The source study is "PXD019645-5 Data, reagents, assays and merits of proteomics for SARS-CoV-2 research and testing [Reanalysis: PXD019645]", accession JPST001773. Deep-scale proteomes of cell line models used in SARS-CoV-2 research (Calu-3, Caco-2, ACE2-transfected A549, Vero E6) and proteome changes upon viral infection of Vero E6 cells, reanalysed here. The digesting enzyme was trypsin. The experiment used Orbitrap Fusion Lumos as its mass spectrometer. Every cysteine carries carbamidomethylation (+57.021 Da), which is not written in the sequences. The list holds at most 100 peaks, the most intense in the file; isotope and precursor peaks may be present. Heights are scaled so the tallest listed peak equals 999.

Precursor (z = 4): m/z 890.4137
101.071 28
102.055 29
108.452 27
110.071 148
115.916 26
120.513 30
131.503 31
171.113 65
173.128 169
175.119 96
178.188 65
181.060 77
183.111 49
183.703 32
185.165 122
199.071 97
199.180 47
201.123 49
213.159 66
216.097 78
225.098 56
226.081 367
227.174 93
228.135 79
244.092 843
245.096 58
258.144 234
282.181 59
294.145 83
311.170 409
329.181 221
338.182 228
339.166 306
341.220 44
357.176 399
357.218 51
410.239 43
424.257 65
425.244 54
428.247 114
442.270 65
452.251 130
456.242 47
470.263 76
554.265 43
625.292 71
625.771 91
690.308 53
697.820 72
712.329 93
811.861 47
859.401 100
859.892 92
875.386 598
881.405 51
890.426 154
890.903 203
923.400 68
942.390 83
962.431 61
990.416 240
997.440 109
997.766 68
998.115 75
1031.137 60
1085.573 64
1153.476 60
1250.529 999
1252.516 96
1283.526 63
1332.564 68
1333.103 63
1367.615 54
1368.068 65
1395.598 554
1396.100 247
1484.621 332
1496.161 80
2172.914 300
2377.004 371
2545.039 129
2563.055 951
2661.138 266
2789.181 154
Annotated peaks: {"175.119": "y1 +R", "338.182": "y2 +Y", "625.292": "y5 +ASE", "712.329": "y6 +S", "875.386": "y7 +Y", "990.416": "y8 +D", "1153.476": "y9 +Y", "1250.529": "y10 +P", "625.771": "y10++", "1484.621": "y12 +SF", "2172.914": "y17", "2377.004": "y19 +GF", "2563.055": "y21 +GE", "1395.598": "y24++ +GAV", "997.440": "y26+++ +SL", "244.092": "b2 +EN", "357.176": "b3 +I", "470.263": "b4 +L", "2545.039": "y21-H2O", "226.081": "b2-H2O", "339.166": "b3-H2O", "452.251": "b4-H2O", "102.055": "a1", "216.097": "a2", "329.181": "a3", "171.113": "int. LG", "173.128": "int. SL-CO", "183.111": "int. SL-H2O", "185.165": "int. LV-CO", "199.180": "int. IL-CO", "201.123": "int. SL", "213.159": "int. LV", "225.098": "int. HS", "227.174": "int. IL", "228.135": "int. NI", "258.144": "int. SLG", "341.220": "int. NIL", "110.071": "immonium H", "245.096": "b2 isotope", "997.766": "y26+++ isotope", "1396.100": "y24++ isotope"}
What it could be:
1) ENILVSLGAVGEGFHNYHHSFPYDYSASEYR	0.99
Mods: none
Precursor mass error: -0.5 ppm